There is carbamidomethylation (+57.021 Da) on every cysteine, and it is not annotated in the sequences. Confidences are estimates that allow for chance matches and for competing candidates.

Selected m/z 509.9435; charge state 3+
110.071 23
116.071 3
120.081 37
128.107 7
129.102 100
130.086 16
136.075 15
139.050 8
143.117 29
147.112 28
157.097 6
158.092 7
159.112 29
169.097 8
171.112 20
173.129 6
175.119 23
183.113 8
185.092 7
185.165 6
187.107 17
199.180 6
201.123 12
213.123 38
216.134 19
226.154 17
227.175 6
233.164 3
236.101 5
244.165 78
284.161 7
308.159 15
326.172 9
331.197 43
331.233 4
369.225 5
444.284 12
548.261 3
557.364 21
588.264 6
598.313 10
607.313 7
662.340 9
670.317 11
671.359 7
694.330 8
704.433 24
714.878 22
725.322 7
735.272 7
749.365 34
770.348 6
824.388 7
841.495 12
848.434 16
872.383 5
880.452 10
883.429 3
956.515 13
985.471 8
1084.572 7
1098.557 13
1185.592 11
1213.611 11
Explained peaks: 147.112 y1, 244.165 y2, 331.197 y3, 444.284 y4, 557.364 y5, 704.433 y6, 841.495 y7, 956.515 y8, 1084.572 y9, 1213.611 y10, 607.313 y10^2, 671.359 y11^2, 714.878 y12^2, 187.107 b2, 824.388 b7, 129.102 y1-18, 130.086 y1-17, 226.154 y2-18, 157.097 y3-18^2, 598.313 y10-18^2, 169.097 b2-18, 159.112 a2, 173.129 IS-28 internal, 183.113 IS-18 internal, 185.092 SP internal, 199.180 LI-28 internal, 201.123 IS internal, 216.134 SK internal, 227.175 LI internal, 110.071 imm H, 120.081 imm F
Sequences that fit: {"VSKEQDHFLISPK": 0.99}
PTMs: none
Molecular formula: C69H110N18O21
Error: -0.4 ppm
Backbone bonds with an ion: 12 of 12
From protein: Beta-adducin (Add2, Q9QYB8)
Protein's organism: Mus musculus
Neutral mass: 1526.809 Da

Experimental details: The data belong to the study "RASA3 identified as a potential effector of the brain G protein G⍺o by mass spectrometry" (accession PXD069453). The sample was obtained from Mus musculus. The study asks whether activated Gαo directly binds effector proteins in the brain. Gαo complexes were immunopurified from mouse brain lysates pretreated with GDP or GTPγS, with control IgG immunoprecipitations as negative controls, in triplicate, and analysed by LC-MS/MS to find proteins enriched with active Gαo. Sample details: material: whole brain lysate immunoprecipitate; treatment: control IgG IP; extract: gel plug in-gel tryptic digest. The proteins had been digested by trypsin. The instrument in this experiment was Q Exactive Plus; ions were fragmented by HCD.